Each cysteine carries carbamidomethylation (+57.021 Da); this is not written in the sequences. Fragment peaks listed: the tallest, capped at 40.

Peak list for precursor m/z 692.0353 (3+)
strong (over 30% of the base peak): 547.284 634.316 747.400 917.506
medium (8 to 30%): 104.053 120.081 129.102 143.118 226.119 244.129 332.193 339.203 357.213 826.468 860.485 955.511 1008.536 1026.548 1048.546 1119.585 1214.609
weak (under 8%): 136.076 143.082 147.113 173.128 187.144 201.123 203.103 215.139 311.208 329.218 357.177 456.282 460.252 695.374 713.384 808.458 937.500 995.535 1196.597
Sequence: AATIVEQLEAMGILSSQNAK (99%)
Modifications: none
Molecular formula: C88H152N24O31S
Calculated mass: 2073.0776 Da
Precursor mass error: +3.1 ppm
Intensity explained: 91%
Protein match: Cell division protein FtsK (ftsK, A0AA86DY68)
Protein positions: 665-684
Taxon: Sulfurospirillum multivorans
Precursor neutral mass: 2073.084 Da
Residues the ladder does not order: E6-Q7, N18-A19
Identified fragments:
mz,ion
104.053,immonium M
129.102,y1-H2O
143.082,b2
147.113,y1
187.144,int TI-CO
201.123,y2-NH3
215.139,int TI
226.119,b3-H2O
244.129,b3
329.218,a4
332.193,y3
339.203,b4-H2O
357.177,int VEQ
357.213,b4
456.282,b5
460.252,y4
547.284,y5
634.316,y6
695.374,b7-H2O
713.384,b7
747.400,y7
808.458,b8-H2O
826.468,b8
860.485,y8
917.506,y9
937.500,b9-H2O
955.511,b9
1008.536,b10-H2O
1026.548,b10
1048.546,y10
1119.585,y11
1196.597,b12-H2O
1214.609,b12

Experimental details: The study's record names Sulfurospirillum multivorans and Sulfurospirillum cavolei NBRC 109482. Peptides were generated by digestion with trypsin. For these measurements the instrument was Orbitrap Fusion and fragmentation was done by HCD.